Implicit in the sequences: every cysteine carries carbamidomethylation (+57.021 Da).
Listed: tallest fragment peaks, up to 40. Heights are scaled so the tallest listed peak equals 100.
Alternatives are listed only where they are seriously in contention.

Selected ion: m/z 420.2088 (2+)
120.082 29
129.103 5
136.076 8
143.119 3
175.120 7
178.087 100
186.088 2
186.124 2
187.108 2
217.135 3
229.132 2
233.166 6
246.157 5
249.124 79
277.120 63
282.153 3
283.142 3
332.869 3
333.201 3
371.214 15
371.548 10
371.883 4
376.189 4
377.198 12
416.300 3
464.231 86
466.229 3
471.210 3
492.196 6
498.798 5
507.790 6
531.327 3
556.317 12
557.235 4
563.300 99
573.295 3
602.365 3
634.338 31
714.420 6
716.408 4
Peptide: [+42.0106]-YAVSMAR 99%
Molecular formula: C36H58N10O11S; Monoisotopic mass: 838.4007 Da; Mass error: +2.8 ppm; Matched intensity: 77%; From protein: Plastin-3 (PLS3, P13797); Protein's organism: Homo sapiens; Stretches of unproven order: none
Ion assignments:
a1: 178.087
y5: 563.300
y4: 464.231
a2: 249.124
b2: 277.120
y6: 634.338
y3: 377.198
imm(Y): 136.076
y1: 175.120
y2: 246.157
b3: 376.189
y5²⁺: 282.153
y2-NH3: 229.132
internal VS: 187.108
Likely interfering peptide: FPGQLNADLRK, charge 3, m/z 420.24; its peaks: y3 416.300, y4 531.327, y5 602.365, y6 716.408

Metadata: Species of origin: Homo sapiens. Peptides were produced with trypsin as the protease. Ion dissociation was performed by HCD.